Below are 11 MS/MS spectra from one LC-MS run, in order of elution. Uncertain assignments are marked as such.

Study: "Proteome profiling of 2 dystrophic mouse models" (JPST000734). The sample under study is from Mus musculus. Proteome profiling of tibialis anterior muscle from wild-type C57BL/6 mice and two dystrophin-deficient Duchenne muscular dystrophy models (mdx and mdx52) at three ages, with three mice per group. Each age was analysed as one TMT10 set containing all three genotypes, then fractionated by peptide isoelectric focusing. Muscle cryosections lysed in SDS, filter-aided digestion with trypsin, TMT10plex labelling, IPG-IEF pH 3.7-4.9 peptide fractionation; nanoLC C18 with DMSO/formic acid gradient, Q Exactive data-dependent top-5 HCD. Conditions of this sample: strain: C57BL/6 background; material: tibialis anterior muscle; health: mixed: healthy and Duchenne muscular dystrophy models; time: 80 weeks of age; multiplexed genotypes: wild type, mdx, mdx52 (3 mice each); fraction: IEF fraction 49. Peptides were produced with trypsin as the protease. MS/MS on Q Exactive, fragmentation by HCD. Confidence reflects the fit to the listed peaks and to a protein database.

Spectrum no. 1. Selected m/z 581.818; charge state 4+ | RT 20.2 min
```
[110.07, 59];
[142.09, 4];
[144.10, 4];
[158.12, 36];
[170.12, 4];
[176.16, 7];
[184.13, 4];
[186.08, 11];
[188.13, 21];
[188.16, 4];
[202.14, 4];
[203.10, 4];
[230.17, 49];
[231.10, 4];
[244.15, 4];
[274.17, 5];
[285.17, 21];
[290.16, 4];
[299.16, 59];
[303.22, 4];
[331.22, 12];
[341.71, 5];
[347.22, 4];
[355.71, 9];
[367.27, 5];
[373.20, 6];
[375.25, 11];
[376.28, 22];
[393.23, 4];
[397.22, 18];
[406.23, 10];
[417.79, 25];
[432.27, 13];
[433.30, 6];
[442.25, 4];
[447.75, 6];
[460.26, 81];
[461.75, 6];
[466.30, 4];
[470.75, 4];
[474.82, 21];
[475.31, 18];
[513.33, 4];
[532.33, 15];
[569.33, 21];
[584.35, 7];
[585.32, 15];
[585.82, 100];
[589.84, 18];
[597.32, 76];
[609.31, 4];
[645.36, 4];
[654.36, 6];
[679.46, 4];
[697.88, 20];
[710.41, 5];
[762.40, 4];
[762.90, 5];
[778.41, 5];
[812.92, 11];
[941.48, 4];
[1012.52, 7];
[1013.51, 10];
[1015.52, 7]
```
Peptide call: no peptide assigned

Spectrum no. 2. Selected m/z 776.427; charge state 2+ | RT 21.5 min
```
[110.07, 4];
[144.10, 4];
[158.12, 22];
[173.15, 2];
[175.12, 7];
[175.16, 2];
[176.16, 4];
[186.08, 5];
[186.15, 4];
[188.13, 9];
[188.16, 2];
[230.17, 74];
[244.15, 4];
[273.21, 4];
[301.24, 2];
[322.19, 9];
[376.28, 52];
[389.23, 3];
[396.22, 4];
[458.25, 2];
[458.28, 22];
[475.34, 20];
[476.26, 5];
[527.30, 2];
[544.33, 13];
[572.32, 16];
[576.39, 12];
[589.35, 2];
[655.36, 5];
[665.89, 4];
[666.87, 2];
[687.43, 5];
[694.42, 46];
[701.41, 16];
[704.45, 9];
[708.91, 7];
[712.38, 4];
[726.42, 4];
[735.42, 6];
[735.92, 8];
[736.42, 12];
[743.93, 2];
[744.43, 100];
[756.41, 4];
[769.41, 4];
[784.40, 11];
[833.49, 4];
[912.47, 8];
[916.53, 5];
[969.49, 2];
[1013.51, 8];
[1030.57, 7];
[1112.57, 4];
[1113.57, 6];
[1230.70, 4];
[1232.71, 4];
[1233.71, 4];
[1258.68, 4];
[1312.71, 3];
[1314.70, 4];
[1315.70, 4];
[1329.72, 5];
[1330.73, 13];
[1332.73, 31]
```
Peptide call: [TMT6plex]-K[Succinyl]NM[Oxidation]EQTVK[TMT6plex]
Match confidence: 0.90
Annotated peaks: y1 (376.28), y2 (475.34), y3 (576.39), y4 (704.45), y5 (833.49), b1 (458.28), b2 (572.32), y4-NH3 (687.43), y6-CH4SO (916.53), y7-CH4SO (1030.57), b3-CH4SO (655.36), b4-CH4SO (784.40), b5-CH4SO (912.47), b6-CH4SO (1013.51), b7-CH4SO (1112.57), a2 (544.33), parent-CH4SO++ (744.43), tag ion (230.17)

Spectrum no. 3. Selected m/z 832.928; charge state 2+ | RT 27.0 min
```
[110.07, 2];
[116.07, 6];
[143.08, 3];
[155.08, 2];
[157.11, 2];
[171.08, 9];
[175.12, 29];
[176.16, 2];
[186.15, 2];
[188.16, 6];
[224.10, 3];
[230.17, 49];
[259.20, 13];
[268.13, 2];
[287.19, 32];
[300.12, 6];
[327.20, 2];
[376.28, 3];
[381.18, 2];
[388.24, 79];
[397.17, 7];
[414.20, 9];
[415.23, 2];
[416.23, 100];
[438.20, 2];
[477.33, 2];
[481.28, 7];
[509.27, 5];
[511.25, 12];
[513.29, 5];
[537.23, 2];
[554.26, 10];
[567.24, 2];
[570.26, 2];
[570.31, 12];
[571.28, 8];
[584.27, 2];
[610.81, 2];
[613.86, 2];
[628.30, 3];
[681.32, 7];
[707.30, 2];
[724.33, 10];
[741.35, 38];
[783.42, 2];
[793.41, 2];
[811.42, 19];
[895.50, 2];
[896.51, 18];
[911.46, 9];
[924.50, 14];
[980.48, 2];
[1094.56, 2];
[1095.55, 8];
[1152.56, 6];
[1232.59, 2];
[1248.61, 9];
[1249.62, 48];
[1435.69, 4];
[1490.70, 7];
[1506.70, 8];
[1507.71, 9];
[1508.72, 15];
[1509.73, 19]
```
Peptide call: [TMT6plex]-GEPGPSGLP[Oxidation]GPP[Oxidation]GER
Match confidence: 0.70
Annotated peaks: y1 (175.12), y5 (571.28), y6 (628.30), y7 (741.35), y9 (911.46), y11 (1095.55), y12 (1152.56), y13 (1249.62), b1 (287.19), b2 (416.23), b3 (513.29), b4 (570.31), b7 (811.42), b8 (924.50), b10 (1094.56), y1-H2O (157.11), y5-NH3 (554.26), y7-NH3 (724.33), y10-H2O (980.48), y13-NH3 (1232.59), y14-NH3++ (681.32), b7-H2O (793.41), a1 (259.20), a2 (388.24), a7 (783.42), a8 (896.51), int. P[Oxidation]G-CO (143.08), int. PG (155.08), int. P[Oxidation]G (171.08), int. P[Oxidation]GP (268.13), int. P[Oxidation]GE (300.12), int. EPGP (381.18), int. PP[Oxidation]GE (397.17), int. P[Oxidation]GPP[Oxidation]G (438.20), int. PGPSGL (509.27), int. P[Oxidation]GPP[Oxidation]GE (567.24), tag ion (230.17)

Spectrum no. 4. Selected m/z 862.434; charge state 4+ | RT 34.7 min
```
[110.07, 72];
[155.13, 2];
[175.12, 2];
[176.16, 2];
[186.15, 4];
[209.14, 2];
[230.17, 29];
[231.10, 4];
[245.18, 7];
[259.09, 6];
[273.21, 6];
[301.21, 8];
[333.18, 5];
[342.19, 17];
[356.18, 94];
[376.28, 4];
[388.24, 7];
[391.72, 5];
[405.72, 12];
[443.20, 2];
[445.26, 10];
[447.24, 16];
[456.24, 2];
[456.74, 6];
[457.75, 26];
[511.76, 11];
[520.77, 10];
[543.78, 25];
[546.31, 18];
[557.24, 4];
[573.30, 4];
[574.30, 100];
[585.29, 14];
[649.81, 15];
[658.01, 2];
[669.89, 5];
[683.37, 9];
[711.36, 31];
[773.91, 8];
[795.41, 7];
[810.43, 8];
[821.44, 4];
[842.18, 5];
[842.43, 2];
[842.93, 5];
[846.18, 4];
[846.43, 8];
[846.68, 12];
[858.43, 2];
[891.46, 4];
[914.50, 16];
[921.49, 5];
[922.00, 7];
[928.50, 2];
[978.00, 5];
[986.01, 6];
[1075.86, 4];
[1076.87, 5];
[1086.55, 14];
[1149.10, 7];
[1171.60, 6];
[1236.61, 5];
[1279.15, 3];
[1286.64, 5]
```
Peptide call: [TMT6plex]-ASGEHVTEEEIESLM[Oxidation]K[TMT6plex]DGDK[TMT6plex]N[Ammonia-loss]NDGR
Match confidence: 0.20
Could also be: [TMT6plex]-ASGEHVTEEEIESLM[Oxidation]K[TMT6plex]DGDK[TMT6plex]NN[Ammonia-loss]DGR - 0.15
The fragments leave the site open.
Annotated peaks under the best match: y1 (175.12), b1 (301.21), b2 (388.24), b3 (445.26), b4 (574.30), b5 (711.36), b5++ (356.18), b6 (810.43), b6++ (405.72), b7++ (456.24), b8++ (520.77), b9++ (585.29), b10++ (649.81), y4-H2O (443.20), b7-H2O++ (447.24), b8-H2O++ (511.76), a1 (273.21), a4 (546.31), a5 (683.37), parent-CH4SO++++ (846.43), int. TE (231.10), int. EE (259.09), Imm-H (110.07), tag ion (230.17), parent-CH4SO++++ iso1 (846.68)

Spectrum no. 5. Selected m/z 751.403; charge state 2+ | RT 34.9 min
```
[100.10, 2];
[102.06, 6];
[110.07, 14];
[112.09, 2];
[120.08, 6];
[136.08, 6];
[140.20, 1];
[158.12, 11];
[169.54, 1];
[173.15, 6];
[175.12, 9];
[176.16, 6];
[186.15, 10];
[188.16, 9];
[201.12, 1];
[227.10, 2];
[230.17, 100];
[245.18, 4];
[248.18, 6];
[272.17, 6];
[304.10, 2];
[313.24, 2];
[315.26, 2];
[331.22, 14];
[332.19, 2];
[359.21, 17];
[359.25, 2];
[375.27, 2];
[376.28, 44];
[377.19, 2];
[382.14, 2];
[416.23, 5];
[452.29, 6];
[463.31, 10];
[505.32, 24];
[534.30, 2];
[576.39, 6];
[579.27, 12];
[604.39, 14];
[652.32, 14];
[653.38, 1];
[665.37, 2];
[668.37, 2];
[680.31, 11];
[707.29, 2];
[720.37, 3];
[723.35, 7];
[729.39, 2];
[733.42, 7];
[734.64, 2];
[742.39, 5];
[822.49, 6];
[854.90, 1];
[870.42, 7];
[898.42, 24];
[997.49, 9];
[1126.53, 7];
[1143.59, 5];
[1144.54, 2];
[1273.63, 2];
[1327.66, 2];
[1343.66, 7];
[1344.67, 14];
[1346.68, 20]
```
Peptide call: [TMT6plex]-EGM[Dioxidation]TAFVEK[TMT6plex]
Match confidence: 0.90
Annotated peaks: y1 (376.28), y2 (505.32), y3 (604.39), y5 (822.49), y8 (1143.59), b1 (359.21), b2 (416.23), b3 (579.27), b4 (680.31), b6 (898.42), b7 (997.49), b8 (1126.53), y1-NH3 (359.25), a1 (331.22), a4 (652.32), a6 (870.42), parent-H2O++ (742.39), Imm-E (102.06), Imm-F (120.08), tag ion (230.17)

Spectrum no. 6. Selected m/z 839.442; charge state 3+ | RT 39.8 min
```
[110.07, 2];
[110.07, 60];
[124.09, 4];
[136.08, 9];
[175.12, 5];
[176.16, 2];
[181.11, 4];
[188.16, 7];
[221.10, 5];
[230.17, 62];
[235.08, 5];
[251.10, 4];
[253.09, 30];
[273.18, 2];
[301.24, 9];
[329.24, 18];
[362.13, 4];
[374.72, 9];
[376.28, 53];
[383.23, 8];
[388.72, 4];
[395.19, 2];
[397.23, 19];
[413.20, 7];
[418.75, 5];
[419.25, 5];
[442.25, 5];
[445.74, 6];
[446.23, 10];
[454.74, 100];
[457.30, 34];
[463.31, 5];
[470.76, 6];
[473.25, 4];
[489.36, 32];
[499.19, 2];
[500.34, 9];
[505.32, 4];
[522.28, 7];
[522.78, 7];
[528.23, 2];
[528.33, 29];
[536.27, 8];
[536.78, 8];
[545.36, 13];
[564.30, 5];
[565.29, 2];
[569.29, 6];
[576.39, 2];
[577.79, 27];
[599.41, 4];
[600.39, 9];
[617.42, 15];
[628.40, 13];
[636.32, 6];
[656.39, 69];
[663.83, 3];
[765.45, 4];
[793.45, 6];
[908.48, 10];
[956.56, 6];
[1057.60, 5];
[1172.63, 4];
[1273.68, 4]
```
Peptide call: [TMT6plex]-VQAQHDYTATDTD[Dehydrated]ELQLK[TMT6plex]
Match confidence: 0.75
Could also be: [TMT6plex]-VQAQHDYTATDTDE[Dehydrated]LQLK[TMT6plex] - 0.10
The fragments leave the site open.
Annotated peaks under the best match: y1 (376.28), y2 (489.36), y3 (617.42), y6 (956.56), y7 (1057.60), y8 (1172.63), y9 (1273.68), b1 (329.24), b2 (457.30), b3 (528.33), b4 (656.39), b5 (793.45), b5++ (397.23), b6 (908.48), b6++ (454.74), b7++ (536.27), y3-H2O (599.41), y3-NH3 (600.39), b5-NH3++ (388.72), b6-H2O++ (445.74), b6-NH3++ (446.23), b8-H2O++ (577.79), b10-H2O++ (663.83), a1 (301.24), a3 (500.34), a4 (628.40), a5 (765.45), int. HD (253.09), Imm-H (110.07), Imm-Y (136.08), tag ion (230.17), b7++ iso1 (536.78)

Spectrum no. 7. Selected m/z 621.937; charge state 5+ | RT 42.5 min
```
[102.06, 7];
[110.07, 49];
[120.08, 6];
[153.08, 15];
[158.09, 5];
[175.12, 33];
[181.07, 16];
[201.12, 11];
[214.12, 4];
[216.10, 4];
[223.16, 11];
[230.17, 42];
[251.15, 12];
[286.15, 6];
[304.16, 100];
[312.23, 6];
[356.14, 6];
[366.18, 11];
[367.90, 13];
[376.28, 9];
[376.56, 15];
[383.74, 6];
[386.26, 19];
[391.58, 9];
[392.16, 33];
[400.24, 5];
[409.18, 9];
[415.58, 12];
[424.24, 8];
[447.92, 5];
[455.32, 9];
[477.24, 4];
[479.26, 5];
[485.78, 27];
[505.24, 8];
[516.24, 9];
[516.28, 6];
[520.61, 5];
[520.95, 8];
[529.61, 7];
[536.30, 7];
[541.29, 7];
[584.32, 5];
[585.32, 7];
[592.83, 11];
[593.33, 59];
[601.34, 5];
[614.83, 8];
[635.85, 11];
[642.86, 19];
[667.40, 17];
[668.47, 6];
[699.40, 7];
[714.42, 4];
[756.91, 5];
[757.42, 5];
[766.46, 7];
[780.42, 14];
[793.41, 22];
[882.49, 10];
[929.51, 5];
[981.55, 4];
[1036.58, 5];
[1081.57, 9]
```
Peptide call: [TMT6plex]-HLDIPK[Succinyl]MLDAEDIVNTPK[TMT6plex]PDER at M+1
Match confidence: 0.40
Annotated peaks: y1 (175.12), y2 (304.16), y4 (516.24), y6++ (485.78), y7++ (536.30), y8++ (593.33), y9++ (642.86), y10++ (699.40), y11++ (756.91), y1-NH3 (158.09), y2-H2O (286.15), y8-H2O++ (584.32), int. PK[TMT6plex]PD (667.40), Imm-E (102.06), Imm-H (110.07), tag ion (230.17), y11++ iso1 (757.42)

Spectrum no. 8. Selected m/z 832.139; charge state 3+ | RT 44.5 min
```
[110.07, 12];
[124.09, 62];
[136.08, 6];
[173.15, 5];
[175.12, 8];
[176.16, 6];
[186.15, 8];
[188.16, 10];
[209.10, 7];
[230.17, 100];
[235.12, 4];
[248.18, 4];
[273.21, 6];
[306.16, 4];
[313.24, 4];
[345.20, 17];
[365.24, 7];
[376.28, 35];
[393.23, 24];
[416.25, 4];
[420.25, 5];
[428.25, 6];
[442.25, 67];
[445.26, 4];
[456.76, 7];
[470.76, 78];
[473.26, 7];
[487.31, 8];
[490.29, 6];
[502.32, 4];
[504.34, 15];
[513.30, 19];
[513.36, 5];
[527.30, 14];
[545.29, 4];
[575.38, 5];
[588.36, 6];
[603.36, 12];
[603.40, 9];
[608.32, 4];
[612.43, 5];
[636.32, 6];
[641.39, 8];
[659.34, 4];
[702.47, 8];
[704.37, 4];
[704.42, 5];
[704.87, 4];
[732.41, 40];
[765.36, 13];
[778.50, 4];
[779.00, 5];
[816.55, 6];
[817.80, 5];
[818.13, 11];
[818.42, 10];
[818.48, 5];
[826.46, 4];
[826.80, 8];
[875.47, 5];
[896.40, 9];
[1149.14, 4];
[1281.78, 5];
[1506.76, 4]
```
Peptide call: [TMT6plex]-DQYEMPGK[TMT6plex]LDRVVQK[TMT6plex] at M+1
Match confidence: 0.90
Annotated peaks: y1 (376.28), y2 (504.34), y3 (603.40), y4 (702.47), y6++ (487.31), b1 (345.20), b2 (473.26), b3 (636.32), b4 (765.36), b5 (896.40), b8++ (704.37), b10++ (818.42), a2 (445.26), a3 (608.32), Imm-Y (136.08), tag ion (230.17), b8++ iso1 (704.87)

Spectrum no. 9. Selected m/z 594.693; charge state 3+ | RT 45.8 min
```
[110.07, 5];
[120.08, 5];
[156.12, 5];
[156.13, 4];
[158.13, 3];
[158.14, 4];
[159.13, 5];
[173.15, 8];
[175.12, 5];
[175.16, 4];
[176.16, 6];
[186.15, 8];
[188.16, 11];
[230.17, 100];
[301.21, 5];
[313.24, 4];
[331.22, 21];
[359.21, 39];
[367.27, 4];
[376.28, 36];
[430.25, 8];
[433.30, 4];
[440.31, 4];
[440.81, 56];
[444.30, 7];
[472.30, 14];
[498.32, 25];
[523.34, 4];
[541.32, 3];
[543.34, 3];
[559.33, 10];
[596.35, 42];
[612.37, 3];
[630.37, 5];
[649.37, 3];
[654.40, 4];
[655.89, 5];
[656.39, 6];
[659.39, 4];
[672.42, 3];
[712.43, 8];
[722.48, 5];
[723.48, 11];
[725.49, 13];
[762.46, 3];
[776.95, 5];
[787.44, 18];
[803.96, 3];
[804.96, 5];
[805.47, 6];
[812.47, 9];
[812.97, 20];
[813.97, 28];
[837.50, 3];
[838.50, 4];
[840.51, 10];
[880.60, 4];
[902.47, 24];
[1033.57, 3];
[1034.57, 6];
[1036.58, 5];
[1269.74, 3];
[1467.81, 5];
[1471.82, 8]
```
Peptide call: [TMT6plex]-K[Succinyl]TIDDFK[TMT6plex]K[TMT6plex]
Match confidence: 0.90
Annotated peaks: y1 (376.28), y2++ (367.27), y3 (880.60), y3++ (440.81), y4++ (498.32), y6++ (612.37), b2 (559.33), b3 (672.42), b4 (787.44), b5 (902.47), b2-H2O (541.32), b3-H2O (654.40), Imm-F (120.08), tag ion (230.17)

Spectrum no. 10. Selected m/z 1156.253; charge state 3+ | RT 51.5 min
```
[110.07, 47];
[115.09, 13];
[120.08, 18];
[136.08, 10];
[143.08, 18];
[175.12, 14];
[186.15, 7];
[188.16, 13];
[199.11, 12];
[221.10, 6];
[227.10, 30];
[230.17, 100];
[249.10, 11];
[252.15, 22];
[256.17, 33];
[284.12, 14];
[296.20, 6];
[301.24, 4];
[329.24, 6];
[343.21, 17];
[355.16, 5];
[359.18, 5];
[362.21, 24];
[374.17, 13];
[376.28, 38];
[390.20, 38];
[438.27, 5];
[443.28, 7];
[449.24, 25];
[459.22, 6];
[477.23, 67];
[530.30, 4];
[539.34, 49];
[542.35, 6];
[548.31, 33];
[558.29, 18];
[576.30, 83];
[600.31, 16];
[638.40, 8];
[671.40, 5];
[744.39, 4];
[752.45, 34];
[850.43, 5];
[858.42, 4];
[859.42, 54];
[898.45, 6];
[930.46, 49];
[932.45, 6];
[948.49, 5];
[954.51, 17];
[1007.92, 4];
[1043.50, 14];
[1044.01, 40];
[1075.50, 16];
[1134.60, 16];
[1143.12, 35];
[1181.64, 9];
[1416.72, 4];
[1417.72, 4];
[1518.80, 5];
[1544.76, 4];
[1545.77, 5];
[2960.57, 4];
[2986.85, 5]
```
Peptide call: [TMT6plex]-C[Carbamidomethyl]SVPADAPEFIQHRVN[Deamidated]AYNLSDNVYK[TMT6plex]
Match confidence: 0.65
Could also be: [TMT6plex]-C[Carbamidomethyl]SVPADAPEFIQHRVNAYNLSDNVYK[TMT6plex] at M+1 - 0.15; [TMT6plex]-C[Carbamidomethyl]SVPADAPEFIQ[Deamidated]HRVNAYNLSDNVYK[TMT6plex] - 0.10
Deamidation and a 13C precursor both add about 1 Da.
Annotated peaks under the best match: y1 (376.28), y2 (539.34), y3 (638.40), y4 (752.45), y6 (954.51), y8 (1181.64), b1 (390.20), b2 (477.23), b3 (576.30), b5 (744.39), b6 (859.42), b7 (930.46), b11 (1416.72), b12 (1544.76), b2-H2O (459.22), b3-H2O (558.29), a1 (362.21), a2 (449.24), a3 (548.31), int. PE-CO (199.11), int. PE (227.10), int. PAD (284.12), int. PADA (355.16), int. PEF (374.17), Imm-H (110.07), Imm-F (120.08), Imm-Y (136.08), tag ion (230.17), b11 iso1 (1417.72), b12 iso1 (1545.77)

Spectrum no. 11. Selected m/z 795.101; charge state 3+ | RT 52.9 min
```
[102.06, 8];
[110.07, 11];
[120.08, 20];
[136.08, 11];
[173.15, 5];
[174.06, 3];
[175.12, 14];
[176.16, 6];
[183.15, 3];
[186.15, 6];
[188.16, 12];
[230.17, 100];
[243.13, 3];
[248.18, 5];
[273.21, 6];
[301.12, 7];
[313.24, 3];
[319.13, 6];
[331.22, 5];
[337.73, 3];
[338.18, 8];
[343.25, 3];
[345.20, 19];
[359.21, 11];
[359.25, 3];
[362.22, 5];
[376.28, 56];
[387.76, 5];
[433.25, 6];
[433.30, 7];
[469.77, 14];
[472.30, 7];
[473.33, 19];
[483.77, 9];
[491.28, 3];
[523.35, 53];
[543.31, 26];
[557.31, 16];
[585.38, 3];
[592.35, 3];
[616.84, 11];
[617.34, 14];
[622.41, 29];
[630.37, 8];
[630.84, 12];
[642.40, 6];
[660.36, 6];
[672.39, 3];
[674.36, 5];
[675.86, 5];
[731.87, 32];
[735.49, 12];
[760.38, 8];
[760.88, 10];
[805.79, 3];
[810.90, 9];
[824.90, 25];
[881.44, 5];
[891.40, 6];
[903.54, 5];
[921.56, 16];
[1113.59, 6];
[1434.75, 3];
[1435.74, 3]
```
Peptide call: [TMT6plex]-DK[TMT6plex]M[Dioxidation]TFFSDGELVFK[TMT6plex]
Match confidence: 0.90
Annotated peaks: y1 (376.28), y2 (523.35), y3 (622.41), y4 (735.49), y6 (921.56), b1 (345.20), b3++ (433.25), b4++ (483.77), b5++ (557.31), b6++ (630.84), b7++ (674.36), b8++ (731.87), b9++ (760.38), b10++ (824.90), b11++ (881.44), y1-NH3 (359.25), y6-H2O (903.54), int. EL (243.13), Imm-E (102.06), Imm-F (120.08), tag ion (230.17), b9++ iso1 (760.88)